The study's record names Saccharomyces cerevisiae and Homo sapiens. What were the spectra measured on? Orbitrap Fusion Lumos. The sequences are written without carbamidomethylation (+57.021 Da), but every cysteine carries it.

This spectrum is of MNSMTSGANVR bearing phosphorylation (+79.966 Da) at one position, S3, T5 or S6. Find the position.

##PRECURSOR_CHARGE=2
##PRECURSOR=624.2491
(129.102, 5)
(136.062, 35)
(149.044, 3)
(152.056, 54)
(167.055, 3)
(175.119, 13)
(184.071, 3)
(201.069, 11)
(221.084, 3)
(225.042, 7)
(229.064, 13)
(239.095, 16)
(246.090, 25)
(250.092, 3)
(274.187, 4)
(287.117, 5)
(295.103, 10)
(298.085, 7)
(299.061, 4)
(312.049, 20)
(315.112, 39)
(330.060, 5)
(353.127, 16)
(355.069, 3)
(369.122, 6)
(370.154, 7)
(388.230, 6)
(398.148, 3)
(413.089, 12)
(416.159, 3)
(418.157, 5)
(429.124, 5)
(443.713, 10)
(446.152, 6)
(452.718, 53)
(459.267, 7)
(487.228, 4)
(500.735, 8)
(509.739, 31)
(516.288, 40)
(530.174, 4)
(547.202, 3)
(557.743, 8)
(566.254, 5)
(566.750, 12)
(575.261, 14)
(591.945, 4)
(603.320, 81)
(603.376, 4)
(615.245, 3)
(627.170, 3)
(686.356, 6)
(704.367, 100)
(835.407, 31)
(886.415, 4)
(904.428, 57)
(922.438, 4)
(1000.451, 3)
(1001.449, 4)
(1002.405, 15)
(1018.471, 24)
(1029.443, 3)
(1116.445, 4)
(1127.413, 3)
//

Position of the modification: S3. Written out: MNS[Phospho]MTSGANVR. On the basis of b3+ at 413.089, y7+ at 704.367 and y8+ at 835.407, the site that fits is S3, not T5. Modification at S3 explains y6+ at 603.320, y7+ at 704.367 and y8+ at 835.407; modification at S6 does not.

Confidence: very high, 99%
Peak identities:
m/z 175.119: y1+
m/z 229.064: b2-NH3+
m/z 246.090: b2+
m/z 274.187: y2+
m/z 315.112: b3-H3PO4+
m/z 388.230: y3+
m/z 413.089: b3+
m/z 446.152: b4-H3PO4+
m/z 452.718: y9-H3PO4++
m/z 459.267: y4+
m/z 509.739: y10-H3PO4++
m/z 516.288: y5+
m/z 547.202: b5-H3PO4+
m/z 575.261: precursor-H3PO4++
m/z 603.320: y6+
m/z 615.245: precursor-H2O++
m/z 627.170: b5-H2O+
m/z 686.356: y7-H2O+
m/z 704.367: y7+
m/z 835.407: y8+
m/z 904.428: y9-H3PO4+
m/z 1002.405: y9+
m/z 1018.471: y10-H3PO4+
m/z 1116.445: y10+